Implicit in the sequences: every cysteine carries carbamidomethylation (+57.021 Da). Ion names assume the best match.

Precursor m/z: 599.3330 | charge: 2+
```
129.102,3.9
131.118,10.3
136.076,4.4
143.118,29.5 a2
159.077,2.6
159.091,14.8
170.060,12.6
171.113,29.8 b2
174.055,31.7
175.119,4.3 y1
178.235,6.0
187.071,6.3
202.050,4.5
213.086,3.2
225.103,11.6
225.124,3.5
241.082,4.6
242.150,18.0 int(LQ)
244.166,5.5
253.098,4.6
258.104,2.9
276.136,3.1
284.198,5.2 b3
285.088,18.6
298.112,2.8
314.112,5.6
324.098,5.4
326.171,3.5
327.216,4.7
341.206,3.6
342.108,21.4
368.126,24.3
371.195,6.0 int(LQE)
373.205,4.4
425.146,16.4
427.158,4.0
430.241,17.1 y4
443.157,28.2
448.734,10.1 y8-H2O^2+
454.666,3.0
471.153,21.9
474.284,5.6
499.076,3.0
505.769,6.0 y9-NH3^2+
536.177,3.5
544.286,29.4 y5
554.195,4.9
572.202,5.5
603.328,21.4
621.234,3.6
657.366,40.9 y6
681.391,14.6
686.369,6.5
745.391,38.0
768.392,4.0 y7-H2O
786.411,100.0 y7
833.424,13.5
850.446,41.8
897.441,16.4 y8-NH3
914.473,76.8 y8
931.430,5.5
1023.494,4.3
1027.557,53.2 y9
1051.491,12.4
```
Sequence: AVLQEINGPTR, probability 99%
PTMs: none; Elemental formula: C51H88N16O17; Monoisotopic mass: 1196.6513 Da; Error: +0.1 ppm; Bond coverage: 7 of 10; Source protein: Uncharacterized protein LOC113498792 (LOC113498792, A0A7E5W275); Location: 807-817; Organism: Trichoplusia ni; Neutral mass: 1196.651 Da

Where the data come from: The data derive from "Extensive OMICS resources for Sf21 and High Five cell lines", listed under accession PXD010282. The study's record names Spodoptera frugiperda and Trichoplusia ni. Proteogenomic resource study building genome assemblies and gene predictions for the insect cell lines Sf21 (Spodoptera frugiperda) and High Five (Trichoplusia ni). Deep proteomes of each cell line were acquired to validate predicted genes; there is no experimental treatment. Experimental condition: strain: High Five; material: cells; extract: tryptic peptides, high pH reversed-phase prefractionated; method: MaxQuant Andromeda peak list, HCD FTMS. Cleaved with trypsin. Note that fragments of known charge are reported as if singly charged.